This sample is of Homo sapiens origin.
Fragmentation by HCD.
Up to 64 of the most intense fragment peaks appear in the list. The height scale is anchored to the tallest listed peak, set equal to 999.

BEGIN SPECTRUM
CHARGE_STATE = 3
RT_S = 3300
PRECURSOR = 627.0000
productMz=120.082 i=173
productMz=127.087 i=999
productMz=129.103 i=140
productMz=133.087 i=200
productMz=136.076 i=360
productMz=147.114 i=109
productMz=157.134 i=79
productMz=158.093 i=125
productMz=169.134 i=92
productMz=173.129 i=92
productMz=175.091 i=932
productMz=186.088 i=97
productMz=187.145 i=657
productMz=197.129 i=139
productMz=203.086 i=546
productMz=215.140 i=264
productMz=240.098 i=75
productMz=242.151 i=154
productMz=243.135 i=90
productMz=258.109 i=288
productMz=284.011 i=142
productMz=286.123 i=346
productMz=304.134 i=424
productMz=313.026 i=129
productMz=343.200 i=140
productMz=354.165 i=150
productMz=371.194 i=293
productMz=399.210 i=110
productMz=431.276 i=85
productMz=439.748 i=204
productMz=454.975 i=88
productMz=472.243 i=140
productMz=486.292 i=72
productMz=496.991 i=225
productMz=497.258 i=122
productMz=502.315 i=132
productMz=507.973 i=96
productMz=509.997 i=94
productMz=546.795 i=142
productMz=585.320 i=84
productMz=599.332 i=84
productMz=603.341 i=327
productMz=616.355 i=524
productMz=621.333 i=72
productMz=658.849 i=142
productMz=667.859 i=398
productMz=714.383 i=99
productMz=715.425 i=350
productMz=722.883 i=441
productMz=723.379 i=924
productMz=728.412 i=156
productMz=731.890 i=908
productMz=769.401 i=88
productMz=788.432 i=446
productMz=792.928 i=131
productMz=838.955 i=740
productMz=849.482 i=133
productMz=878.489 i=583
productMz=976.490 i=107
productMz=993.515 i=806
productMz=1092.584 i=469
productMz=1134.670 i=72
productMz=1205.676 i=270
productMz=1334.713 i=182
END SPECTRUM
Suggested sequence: AMTIQELVDYVNARQK
Confidence: 99%
Calculated mass: 1877.9669 Da; Precursor mass error: +6.0 ppm; Intensity explained: 80%; Bond coverage: 13 of 15; Species: Homo sapiens
What each peak is: y1-H2O at 129.103; imm. Y at 136.076; y1 at 147.114; int(NA-CO) at 158.093; a2 at 175.091; int(NA) at 186.088; int(TI-CO) at 187.145; int(TI-H2O) at 197.129; b2 at 203.086; int(TI) at 215.140; int(QE-H2O) at 240.098; int(IQ) at 242.151; int(EL) at 243.135; int(QE) at 258.109; b3-H2O at 286.123; b3 at 304.134; int(TIQ) at 343.200; int(IQE) at 371.194; b4-H2O at 399.210; y3 at 431.276; y7++ at 439.748; int(TIQE) at 472.243; y8++ at 497.258; y4 at 502.315; y9++ at 546.795; y5-NH3 at 599.332; y10++ at 603.341; y5 at 616.355; y11-H2O++ at 658.849; y11++ at 667.859; y6 at 715.425; y12-H2O++ at 722.883; y12-NH3++ at 723.379; y12++ at 731.890; b7-H2O at 769.401; y13++ at 788.432; y14++ at 838.955; y7 at 878.489; y8-NH3 at 976.490; y8 at 993.515; y9 at 1092.584; y10 at 1205.676; y11 at 1334.713